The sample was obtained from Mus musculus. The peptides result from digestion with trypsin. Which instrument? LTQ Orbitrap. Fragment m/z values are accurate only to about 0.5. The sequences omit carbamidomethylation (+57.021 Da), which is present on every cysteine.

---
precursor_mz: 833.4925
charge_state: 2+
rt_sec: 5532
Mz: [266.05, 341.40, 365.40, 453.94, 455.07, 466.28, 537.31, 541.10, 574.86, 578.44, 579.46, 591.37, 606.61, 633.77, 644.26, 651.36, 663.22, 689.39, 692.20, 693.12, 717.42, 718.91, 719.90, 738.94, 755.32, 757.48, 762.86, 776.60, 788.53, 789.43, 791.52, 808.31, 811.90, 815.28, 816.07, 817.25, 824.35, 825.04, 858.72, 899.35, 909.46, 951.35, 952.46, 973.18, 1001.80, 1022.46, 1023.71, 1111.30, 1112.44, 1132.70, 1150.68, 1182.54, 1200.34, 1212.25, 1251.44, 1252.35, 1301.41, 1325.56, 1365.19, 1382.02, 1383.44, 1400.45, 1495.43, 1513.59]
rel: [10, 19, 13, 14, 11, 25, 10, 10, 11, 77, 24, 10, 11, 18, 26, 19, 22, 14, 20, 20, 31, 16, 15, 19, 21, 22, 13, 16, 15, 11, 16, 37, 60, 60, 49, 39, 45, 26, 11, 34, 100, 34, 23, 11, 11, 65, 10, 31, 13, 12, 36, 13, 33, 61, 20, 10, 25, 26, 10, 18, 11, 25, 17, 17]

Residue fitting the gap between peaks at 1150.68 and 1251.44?
The gap amounts to 100.76; the matching residue is threonine (T) at residue mass 101.05.

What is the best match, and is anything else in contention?
ITSLTQLTDNLTVLK[Label:13C(6)]
How sure: confident

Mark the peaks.
266.05 y2; 365.40 y3; 466.28 y4; 693.12 y6; 808.31 y7; 909.46 y8; 1022.46 y9; 1150.68 y10; 1251.44 y11; 644.26 b6; 757.48 b7; 1200.34 b11; 1301.41 b12; 1513.59 b14; 1182.54 b11-H2O; 824.35 prec-H2O 2+; 1252.35 y11 iso1